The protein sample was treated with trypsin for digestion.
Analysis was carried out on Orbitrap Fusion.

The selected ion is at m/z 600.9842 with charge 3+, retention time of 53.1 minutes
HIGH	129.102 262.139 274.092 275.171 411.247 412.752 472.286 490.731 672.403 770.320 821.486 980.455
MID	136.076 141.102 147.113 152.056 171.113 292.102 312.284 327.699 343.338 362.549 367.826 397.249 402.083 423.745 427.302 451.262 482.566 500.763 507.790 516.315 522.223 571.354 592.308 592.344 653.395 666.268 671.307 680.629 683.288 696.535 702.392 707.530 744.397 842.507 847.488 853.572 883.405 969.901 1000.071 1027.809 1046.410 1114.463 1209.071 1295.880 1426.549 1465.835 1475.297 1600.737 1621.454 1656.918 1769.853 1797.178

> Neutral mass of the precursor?
Neutral mass: 1799.931 Da; formula: (m/z − 1.00728) × 3.

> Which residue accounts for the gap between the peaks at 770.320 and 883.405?
The difference is 113.085, which corresponds to leucine or isoleucine (L/I), residue mass 113.084.

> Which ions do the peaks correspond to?
147.11: y1
262.14: y2
683.29: y5
770.32: y6
883.41: y7
980.46: y8
490.73: y8++
427.30: b4
653.40: b6
821.49: b8
411.25: b8++
516.32: b10++
129.10: y1-H2O
141.10: b3-H2O++
451.26: b9-NH3++
136.08: Y immonium

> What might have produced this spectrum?
KGLKPEPAPLSEYEDK
Est. probability: 99%
Other contenders: -

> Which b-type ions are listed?
b4, b6, b8 and b10.